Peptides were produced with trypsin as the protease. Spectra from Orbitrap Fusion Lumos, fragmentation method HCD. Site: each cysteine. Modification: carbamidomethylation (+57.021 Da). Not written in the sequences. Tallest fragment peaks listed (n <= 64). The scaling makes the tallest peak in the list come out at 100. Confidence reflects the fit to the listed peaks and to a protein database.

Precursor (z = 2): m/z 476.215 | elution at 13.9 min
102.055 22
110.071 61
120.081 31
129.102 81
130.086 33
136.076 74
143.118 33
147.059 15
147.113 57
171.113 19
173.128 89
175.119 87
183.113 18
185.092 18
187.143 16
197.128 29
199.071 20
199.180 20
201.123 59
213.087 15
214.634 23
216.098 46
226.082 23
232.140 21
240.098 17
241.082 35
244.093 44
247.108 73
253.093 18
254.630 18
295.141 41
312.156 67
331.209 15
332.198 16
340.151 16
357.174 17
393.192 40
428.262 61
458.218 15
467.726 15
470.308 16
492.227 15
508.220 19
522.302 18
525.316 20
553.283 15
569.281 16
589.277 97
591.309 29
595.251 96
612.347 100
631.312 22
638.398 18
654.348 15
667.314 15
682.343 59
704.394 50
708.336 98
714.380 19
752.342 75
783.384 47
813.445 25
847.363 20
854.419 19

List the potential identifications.
NELSDMSR
Certainty: 0.99

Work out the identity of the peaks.
102.055 Imm-E; 175.119 y1; 216.098 a2; 226.082 b2-H2O; 244.093 b2; 340.151 b3-NH3; 357.174 b3; 393.192 y3; 508.220 y4; 595.251 y5; 708.336 y6

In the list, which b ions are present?
b2 and b3.

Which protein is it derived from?
Huntingtin-interacting protein 1 (HIP1, O00291), residues 119 to 126.

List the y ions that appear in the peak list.
y1, y3, y4, y5 and y6.